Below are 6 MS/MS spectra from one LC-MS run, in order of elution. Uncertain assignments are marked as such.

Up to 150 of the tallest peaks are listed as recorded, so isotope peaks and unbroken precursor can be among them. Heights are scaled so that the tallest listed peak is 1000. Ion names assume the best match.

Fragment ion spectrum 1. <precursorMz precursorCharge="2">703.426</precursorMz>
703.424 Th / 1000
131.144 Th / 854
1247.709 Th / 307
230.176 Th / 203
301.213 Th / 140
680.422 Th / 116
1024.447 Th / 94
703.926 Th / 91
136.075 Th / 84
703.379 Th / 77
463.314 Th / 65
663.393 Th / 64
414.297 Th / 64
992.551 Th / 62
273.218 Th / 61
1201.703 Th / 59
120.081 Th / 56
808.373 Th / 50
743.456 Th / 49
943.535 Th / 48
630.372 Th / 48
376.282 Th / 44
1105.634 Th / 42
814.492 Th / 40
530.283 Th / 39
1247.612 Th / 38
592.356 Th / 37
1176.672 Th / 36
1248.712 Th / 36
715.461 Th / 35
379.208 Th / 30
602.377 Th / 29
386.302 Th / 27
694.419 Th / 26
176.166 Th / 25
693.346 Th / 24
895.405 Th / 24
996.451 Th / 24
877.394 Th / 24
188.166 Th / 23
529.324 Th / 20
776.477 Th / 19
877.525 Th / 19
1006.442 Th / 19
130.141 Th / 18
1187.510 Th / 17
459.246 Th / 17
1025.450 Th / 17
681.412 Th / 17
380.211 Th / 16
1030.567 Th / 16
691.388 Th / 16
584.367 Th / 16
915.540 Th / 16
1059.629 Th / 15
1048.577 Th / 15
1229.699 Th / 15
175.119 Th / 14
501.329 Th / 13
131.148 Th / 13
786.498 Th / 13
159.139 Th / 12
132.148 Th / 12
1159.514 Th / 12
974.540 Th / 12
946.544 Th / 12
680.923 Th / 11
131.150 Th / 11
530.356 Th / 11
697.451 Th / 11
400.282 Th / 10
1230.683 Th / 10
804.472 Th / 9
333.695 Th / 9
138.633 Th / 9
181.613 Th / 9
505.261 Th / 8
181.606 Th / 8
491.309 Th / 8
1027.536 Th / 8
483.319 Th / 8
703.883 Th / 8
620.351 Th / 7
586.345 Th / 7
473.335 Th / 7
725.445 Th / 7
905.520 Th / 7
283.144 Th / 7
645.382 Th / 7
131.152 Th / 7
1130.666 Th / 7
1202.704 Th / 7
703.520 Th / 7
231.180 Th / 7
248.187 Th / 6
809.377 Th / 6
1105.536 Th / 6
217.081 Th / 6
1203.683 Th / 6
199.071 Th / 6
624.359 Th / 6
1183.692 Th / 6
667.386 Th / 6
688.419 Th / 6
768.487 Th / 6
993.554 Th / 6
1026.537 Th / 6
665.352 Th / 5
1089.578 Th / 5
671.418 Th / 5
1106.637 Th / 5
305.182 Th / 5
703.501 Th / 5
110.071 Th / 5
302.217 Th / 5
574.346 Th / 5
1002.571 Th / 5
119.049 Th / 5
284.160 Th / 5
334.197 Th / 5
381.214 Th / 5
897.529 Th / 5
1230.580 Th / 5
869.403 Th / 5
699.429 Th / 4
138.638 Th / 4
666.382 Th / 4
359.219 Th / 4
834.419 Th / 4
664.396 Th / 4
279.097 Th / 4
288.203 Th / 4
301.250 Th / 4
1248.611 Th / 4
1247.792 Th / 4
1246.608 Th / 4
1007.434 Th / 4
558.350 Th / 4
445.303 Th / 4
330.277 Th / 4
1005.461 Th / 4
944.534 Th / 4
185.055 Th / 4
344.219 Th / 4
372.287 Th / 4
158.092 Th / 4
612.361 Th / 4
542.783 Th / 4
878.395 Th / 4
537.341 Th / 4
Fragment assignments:
y1	376.282
y2	463.314
y3	592.356
y4	663.393
y5	776.477
y6	905.520
y7	992.551
y8	1105.634
b1	301.213
b2	414.297
b3	501.329
b4	630.372
b5	743.456
b6	814.492
b7	943.535
b8	1030.567
y2-H2O	445.303
y3-H2O	574.346
y4-H2O	645.382
y7-H2O	974.540
b3-H2O	483.319
b4-H2O	612.361
b5-H2O	725.445
a1	273.218
a2	386.302
a3	473.335
a4	602.377
a5	715.461
a6	786.498
a7	915.540
a8	1002.571
precursor-H2O++	694.419
precursor++	703.424
reporter	130.141
reporter	131.144
reporter	131.148
reporter	131.150
reporter	131.152
b1 iso1	302.217
y4 iso1	664.396
b7 iso1	944.534
y7 iso1	993.554
y8 iso1	1106.637
Top hit: [+229.1629]-AIST[+27.9949]IAESK[+229.1629] (confidence 50%); or [+229.1629]-AIS[+27.9949]TIAESK[+229.1629] (confidence 20%)
Observed mass: 1404.837 Da

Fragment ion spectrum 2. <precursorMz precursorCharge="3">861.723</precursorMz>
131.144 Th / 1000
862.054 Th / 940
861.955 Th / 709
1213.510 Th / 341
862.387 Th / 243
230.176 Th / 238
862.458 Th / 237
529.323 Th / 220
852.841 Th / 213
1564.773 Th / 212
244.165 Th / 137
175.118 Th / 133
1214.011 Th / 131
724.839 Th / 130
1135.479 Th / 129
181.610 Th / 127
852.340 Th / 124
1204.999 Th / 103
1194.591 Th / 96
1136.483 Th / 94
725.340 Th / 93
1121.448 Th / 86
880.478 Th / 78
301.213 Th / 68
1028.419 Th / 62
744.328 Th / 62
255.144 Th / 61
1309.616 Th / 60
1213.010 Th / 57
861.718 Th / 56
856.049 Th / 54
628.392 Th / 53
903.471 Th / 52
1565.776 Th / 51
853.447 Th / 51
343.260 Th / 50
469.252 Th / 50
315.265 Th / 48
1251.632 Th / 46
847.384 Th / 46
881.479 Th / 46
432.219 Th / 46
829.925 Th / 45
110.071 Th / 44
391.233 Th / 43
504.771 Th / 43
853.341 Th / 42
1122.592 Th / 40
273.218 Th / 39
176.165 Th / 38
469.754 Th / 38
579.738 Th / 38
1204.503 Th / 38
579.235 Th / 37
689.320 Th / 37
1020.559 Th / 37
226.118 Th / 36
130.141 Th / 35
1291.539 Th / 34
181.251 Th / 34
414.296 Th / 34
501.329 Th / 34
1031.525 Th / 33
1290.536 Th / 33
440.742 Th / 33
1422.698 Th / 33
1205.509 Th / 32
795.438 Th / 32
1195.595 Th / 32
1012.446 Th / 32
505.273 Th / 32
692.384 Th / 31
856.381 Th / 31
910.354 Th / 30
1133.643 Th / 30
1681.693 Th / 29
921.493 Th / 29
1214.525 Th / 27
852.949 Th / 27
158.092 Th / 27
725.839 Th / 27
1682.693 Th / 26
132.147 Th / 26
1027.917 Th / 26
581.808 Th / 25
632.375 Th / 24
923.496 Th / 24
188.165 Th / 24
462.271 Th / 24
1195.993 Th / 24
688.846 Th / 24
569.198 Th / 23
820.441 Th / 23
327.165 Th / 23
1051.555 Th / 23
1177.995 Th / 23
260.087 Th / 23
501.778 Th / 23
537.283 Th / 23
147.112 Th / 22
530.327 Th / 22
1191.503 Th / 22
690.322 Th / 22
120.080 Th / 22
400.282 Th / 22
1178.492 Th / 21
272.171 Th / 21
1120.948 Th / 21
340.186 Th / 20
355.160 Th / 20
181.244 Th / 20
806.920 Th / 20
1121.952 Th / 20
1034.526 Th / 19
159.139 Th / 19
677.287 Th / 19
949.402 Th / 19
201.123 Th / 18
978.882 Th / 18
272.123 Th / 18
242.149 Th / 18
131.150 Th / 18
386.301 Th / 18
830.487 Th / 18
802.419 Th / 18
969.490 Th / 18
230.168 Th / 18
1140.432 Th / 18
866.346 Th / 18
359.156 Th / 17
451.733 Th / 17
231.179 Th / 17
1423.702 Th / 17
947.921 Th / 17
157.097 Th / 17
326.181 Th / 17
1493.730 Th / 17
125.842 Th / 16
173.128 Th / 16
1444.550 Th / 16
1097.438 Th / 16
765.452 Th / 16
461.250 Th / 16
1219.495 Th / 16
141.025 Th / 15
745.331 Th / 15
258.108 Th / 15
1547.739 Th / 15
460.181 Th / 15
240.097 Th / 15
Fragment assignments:
y1	175.118
y3	432.219
y5	689.320
y7	949.402
y8	1135.479
y14++	852.340
y17++	1027.917
y19++	1120.948
b1	343.260
b2	400.282
b3	529.323
b4	628.392
b5	765.452
b6	880.478
b6++	440.742
b7++	469.252
b8++	504.771
b12++	724.839
b15++	947.921
b19++	1204.999
y1-NH3	158.092
b10-H2O++	581.808
b19-H2O++	1195.993
a1	315.265
a3	501.329
precursor-NH3+++	856.049
precursor+++	861.718
imm H	110.071
reporter	130.141
reporter	131.144
reporter	131.150
reporter iso1	132.147
b7++ iso1	469.754
b8++ iso1	505.273
b3 iso1	530.327
y5 iso1	690.322
b12++ iso1	725.340
b12++ iso2	725.839
y14++ iso1	852.841
y14++ iso2	853.341
precursor-NH3+++ iso1	856.381
b6 iso1	881.479
y17++ iso1	1028.419
y8 iso1	1136.483
b19++ iso1	1205.509
Top hit: [+229.1629]-IGEVHDGAATMDWMEQEQER with a sodium ion in place of a proton (+21.982 Da) (unlocalised) (confidence 90%)
Protein match: Elongation factor G (fusA, P0A6N0)
Observed mass: 2582.147 Da

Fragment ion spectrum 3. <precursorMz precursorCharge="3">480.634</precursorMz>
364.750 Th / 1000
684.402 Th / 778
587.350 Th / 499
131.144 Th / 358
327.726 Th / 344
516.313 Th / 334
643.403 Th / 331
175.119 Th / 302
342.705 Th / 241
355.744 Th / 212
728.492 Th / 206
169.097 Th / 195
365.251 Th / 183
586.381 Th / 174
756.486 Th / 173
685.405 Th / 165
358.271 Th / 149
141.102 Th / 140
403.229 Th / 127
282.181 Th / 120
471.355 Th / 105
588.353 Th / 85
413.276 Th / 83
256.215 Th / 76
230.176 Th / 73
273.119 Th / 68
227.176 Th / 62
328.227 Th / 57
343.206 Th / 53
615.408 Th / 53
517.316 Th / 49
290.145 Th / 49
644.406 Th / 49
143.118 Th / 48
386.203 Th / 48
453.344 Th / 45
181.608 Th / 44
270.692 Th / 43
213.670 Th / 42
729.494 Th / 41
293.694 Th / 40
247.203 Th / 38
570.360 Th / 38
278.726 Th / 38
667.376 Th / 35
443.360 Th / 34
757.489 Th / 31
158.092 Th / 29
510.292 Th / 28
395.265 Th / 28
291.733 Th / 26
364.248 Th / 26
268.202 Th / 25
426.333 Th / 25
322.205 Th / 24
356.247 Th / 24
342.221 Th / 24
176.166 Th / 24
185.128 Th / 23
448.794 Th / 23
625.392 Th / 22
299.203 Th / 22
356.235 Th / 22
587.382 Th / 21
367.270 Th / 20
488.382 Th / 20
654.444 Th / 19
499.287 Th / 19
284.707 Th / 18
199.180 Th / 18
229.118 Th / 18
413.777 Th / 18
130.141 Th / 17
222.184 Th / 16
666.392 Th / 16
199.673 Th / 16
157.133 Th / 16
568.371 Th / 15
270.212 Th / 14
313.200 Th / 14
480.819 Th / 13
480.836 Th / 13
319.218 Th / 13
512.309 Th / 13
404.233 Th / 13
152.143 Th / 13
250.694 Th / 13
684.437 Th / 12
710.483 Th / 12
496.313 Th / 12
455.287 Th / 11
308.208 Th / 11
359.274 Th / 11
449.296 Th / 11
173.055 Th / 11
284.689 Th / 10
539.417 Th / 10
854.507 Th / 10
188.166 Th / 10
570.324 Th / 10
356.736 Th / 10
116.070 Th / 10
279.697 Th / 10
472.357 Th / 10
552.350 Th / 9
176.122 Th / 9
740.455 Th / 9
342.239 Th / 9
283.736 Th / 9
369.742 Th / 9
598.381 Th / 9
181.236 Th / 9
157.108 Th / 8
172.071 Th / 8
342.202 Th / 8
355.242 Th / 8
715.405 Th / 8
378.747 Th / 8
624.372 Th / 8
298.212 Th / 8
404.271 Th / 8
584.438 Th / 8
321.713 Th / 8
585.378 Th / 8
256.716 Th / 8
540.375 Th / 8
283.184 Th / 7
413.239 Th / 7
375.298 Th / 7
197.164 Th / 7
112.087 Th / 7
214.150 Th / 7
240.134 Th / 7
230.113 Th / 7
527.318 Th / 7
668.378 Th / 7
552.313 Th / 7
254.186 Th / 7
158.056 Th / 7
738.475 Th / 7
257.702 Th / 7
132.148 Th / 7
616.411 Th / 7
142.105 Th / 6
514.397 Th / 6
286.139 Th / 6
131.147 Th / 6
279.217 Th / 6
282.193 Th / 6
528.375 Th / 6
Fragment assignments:
y1	175.119
y2	290.145
y3	403.229
y4	516.313
y5	587.350
y6	684.402
y6++	342.705
y8	854.507
b3	586.381
b3++	293.694
b4	643.403
b4++	322.205
b5	756.486
b5++	378.747
y1-H2O	157.108
y1-NH3	158.092
y2-NH3	273.119
y3-NH3	386.203
y4-NH3	499.287
y5-NH3	570.324
y6-H2O	666.392
y6-NH3	667.376
b2-H2O++	227.176
b3-H2O	568.371
b3-H2O++	284.689
b4-H2O	625.392
b4-H2O++	313.200
b5-H2O	738.475
b5-H2O++	369.742
internal PA-CO	141.102
internal AL-CO	157.133
internal PA	169.097
internal DG	173.055
internal AL	185.128
internal ID	229.118
internal IPA	282.181
internal IDG	286.139
internal ALL	298.212
internal LLD	342.202
internal IPAL	395.265
internal ALLD	413.239
internal PALLD	510.292
imm R-NH3	112.087
reporter	130.141
reporter	131.144
reporter	131.147
reporter iso1	132.148
internal PA-CO iso1	142.105
y1 iso1	176.122
internal IPA iso1	283.184
y6++ iso1	343.206
y3 iso1	404.233
y4 iso1	517.316
b3 iso1	587.382
y5 iso1	588.353
b4 iso1	644.406
y6-NH3 iso1	668.378
y6 iso1	685.405
b5 iso1	757.489
Top hit: K[+229.1629]IDGIPALLDR (confidence 75%); or [+229.1629]-KIDGIPALLDR (confidence 25%)
Protein match: 2-dehydro-3-deoxy-D-gluconate 5-dehydrogenase (kduD, P37769)
Observed mass: 1438.880 Da

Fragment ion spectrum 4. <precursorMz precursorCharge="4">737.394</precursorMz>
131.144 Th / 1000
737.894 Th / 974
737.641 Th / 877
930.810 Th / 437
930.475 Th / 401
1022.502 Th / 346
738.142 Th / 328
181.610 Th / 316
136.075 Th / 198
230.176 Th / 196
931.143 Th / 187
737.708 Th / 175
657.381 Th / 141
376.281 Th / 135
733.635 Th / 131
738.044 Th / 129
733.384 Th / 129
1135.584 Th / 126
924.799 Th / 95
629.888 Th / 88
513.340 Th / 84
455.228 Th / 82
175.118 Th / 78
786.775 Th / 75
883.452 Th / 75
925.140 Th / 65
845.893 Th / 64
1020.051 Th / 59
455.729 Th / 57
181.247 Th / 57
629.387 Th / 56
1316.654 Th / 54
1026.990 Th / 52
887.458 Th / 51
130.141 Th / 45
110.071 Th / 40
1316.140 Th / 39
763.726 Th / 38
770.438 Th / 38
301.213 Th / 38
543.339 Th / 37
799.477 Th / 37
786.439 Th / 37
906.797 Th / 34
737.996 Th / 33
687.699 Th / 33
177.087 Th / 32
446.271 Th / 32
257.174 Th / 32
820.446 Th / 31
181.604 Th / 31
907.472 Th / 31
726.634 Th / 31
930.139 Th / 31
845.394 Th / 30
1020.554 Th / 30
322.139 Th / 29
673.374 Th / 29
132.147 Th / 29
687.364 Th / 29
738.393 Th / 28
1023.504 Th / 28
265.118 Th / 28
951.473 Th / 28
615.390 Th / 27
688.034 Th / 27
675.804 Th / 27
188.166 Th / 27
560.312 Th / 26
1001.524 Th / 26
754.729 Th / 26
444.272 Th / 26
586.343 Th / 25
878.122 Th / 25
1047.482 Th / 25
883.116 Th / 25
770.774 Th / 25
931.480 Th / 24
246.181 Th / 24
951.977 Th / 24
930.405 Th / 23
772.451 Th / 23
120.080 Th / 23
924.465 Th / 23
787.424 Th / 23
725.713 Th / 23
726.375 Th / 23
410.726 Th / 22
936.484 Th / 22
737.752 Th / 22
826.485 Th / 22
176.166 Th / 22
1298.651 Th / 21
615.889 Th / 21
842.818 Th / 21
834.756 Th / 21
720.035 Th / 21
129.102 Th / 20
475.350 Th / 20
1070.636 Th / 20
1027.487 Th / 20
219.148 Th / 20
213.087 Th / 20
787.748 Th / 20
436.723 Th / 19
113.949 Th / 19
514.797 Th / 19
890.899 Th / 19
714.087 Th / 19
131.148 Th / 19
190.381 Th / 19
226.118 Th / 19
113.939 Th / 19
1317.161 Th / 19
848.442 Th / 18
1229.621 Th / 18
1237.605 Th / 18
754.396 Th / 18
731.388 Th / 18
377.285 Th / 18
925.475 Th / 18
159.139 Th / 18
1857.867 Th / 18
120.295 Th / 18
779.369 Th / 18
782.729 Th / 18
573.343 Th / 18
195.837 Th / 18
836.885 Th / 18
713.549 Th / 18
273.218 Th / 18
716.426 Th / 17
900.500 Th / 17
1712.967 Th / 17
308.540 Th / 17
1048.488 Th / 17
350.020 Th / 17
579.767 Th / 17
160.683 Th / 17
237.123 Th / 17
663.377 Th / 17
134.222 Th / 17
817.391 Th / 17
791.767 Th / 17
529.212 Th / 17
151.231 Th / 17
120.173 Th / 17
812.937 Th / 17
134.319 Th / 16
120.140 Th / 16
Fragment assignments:
y1	175.118
y4	446.271
y5	560.312
y8	887.458
y11++	675.804
y14++	845.394
y16+++	725.713
y18+++	787.748
b1	301.213
b4	586.343
b5	673.374
b6	772.451
b7	900.500
b8++	629.387
y14-NH3++	836.885
b16-H2O++	1135.584
a1	273.218
imm Y	136.075
reporter	130.141
reporter	131.144
reporter	131.148
reporter iso1	132.147
Top hit: [+229.1629]-AVGESVQK[+229.1629]PLEYYDNNVNGTLR + a sodium ion in place of a proton (+21.982 Da) (site open) (confidence 40%)
Observed mass: 2945.547 Da

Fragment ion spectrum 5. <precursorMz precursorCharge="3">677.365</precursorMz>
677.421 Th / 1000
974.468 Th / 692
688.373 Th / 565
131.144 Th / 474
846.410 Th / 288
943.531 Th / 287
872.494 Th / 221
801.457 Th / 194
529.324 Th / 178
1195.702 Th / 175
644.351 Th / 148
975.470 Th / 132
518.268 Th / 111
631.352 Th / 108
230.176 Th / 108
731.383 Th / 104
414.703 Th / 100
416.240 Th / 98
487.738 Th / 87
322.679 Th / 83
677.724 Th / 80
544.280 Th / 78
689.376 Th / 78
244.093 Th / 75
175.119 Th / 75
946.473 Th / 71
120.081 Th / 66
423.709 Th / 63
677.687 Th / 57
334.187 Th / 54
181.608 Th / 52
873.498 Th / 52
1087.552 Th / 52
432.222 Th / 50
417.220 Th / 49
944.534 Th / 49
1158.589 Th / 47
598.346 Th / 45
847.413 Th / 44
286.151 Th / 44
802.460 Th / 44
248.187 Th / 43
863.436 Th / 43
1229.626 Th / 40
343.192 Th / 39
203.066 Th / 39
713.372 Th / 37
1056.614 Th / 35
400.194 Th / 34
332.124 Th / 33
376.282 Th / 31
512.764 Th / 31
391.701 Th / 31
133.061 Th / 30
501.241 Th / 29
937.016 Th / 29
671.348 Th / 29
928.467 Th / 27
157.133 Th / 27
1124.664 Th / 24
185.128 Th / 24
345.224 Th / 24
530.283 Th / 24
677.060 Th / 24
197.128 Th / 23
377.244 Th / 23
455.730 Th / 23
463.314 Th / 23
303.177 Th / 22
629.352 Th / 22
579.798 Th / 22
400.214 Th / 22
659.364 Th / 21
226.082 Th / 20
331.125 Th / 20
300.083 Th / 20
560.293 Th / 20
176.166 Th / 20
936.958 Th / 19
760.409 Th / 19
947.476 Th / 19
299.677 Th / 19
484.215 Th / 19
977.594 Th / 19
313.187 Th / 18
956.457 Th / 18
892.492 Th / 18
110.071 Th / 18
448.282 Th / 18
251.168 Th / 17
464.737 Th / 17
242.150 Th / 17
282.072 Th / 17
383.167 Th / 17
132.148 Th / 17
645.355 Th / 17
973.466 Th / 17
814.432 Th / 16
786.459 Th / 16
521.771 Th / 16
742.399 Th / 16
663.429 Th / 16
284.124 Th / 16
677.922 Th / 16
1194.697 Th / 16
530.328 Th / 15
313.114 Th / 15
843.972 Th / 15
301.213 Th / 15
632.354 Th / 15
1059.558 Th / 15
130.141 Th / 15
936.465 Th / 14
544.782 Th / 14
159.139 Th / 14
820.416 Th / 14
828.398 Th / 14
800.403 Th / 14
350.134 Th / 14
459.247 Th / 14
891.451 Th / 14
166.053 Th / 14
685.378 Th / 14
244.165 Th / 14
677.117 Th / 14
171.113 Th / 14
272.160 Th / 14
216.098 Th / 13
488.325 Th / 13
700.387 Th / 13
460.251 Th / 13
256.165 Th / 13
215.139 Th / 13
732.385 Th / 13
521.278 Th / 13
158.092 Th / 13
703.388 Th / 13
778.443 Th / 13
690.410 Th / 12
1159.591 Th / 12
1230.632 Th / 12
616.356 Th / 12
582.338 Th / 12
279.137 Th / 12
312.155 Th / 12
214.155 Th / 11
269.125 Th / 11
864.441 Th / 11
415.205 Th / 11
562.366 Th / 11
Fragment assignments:
y1	175.119
y2	303.177
y3	417.220
y4	518.268
y5	631.352
y6	688.373
y7	801.457
y8	872.494
y9	943.531
y10	1056.614
b3	529.324
b4	644.351
b5	731.383
b6	846.410
b7	974.468
b8	1087.552
b9	1158.589
b10	1229.626
y1-NH3	158.092
y2-NH3	286.151
y3-NH3	400.194
y4-NH3	501.241
b5-H2O	713.372
b6-H2O	828.398
b7-H2O	956.457
a7	946.473
a8	1059.558
internal IA-CO	157.133
internal IG	171.113
internal IA	185.128
internal IT-H2O	197.128
internal S[+27.9949]S	203.066
internal QI-CO	214.155
internal IT	215.139
internal TN	216.098
internal QI	242.150
internal DQ	244.093
internal IAA	256.165
internal GIT	272.160
internal SDQ-H2O	313.114
internal QIA	313.187
internal SDQ	331.125
reporter	130.141
reporter	131.144
reporter iso1	132.148
b3 iso1	530.328
y5 iso1	632.354
b4 iso1	645.355
y6 iso1	689.376
b5 iso1	732.385
y7 iso1	802.460
b6 iso1	847.413
y8 iso1	873.498
y9 iso1	944.534
a7 iso1	947.476
b7 iso1	975.470
b9 iso1	1159.591
b10 iso1	1230.632
Top hit: [+229.1629]-ADIS[+27.9949]SDQIAAIGITNQR (confidence 80%); or [+229.1629]-ADISS[+27.9949]DQIAAIGITNQR (confidence 10%)
Protein match: Glycerol kinase (glpK, P0A6F4)
Observed mass: 2029.073 Da

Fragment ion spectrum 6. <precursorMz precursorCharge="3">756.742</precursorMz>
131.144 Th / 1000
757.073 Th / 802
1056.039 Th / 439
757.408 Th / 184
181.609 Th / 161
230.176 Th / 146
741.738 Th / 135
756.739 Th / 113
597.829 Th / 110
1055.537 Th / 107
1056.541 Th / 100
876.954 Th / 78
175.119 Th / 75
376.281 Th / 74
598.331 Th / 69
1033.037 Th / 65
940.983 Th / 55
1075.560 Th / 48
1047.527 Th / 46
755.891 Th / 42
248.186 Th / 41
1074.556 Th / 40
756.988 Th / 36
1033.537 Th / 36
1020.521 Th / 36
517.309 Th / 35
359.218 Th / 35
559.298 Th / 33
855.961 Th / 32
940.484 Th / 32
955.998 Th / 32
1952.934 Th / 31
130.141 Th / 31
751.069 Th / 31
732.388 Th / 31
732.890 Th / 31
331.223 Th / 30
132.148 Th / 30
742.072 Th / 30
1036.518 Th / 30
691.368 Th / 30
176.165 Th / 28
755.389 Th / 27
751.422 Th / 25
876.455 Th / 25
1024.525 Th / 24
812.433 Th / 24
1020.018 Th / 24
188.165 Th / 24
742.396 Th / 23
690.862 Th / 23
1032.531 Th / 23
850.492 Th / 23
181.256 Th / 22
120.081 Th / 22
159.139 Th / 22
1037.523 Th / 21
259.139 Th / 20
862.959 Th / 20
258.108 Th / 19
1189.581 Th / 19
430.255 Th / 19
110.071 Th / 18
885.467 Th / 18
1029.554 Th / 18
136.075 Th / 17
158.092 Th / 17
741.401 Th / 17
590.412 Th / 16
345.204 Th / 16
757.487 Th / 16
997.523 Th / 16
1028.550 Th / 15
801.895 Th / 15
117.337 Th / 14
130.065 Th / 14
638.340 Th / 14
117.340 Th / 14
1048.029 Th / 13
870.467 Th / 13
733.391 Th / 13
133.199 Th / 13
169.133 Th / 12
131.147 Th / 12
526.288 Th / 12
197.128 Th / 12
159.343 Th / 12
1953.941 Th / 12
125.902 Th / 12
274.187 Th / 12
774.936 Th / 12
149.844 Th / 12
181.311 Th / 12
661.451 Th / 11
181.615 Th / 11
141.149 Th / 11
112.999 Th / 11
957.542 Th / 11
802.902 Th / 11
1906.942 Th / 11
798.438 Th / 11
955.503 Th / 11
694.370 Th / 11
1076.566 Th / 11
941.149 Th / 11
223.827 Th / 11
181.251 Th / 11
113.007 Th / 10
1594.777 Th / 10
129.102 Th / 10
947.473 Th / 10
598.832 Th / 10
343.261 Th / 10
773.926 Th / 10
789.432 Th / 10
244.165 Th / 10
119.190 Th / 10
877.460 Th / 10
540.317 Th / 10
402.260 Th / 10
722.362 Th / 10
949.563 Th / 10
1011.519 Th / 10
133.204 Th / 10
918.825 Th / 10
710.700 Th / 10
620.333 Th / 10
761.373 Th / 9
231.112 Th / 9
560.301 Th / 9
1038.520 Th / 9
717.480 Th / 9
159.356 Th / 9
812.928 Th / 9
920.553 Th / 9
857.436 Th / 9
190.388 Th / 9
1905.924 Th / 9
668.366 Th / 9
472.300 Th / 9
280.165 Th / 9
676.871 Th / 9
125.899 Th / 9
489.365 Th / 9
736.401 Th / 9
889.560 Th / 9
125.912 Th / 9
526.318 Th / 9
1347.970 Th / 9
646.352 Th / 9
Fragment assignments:
y1	175.119
y4	517.309
y5	646.352
y8	1074.556
y9	1189.581
y10++	773.926
y13++	955.503
b1	359.218
b2	430.255
b3	559.298
b4	722.362
b5++	540.317
b6++	597.829
b7++	690.862
b10++	876.455
b11++	940.484
b13++	1047.527
y1-NH3	158.092
y2-NH3	259.139
y6-NH3	742.396
y7-H2O	870.467
a1	331.223
a2	402.260
a4	694.370
precursor-NH3+++	751.069
precursor+++	756.739
imm Y	136.075
reporter	130.141
reporter	131.144
reporter	131.147
reporter iso1	132.148
b3 iso1	560.301
b6++ iso1	598.331
b6++ iso2	598.832
b7++ iso1	691.368
b11++ iso1	940.983
b13++ iso1	1048.029
y8 iso1	1075.560
y8 iso2	1076.566
Top hit: [+229.1629]-EAEYK[+229.1629]DWT[+27.9949]IEQITR (confidence 80%)
Observed mass: 2267.204 Da

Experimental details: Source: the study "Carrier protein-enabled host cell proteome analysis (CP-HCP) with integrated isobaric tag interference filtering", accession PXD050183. This sample is of Escherichia coli origin. DH5-alpha E. coli grown in LB, lysed, trypsin-digested, TMT-labelled and multiplexed with varying carrier proteome and BSA; analysed on Orbitrap Fusion by data-dependent MS2 or SPS-MS3 with real-time search. Conditions of this sample: strain: DH5-alpha; material: cell lysate digest; medium: LB broth. The digestion used trypsin. Measured on Orbitrap Fusion (HCD).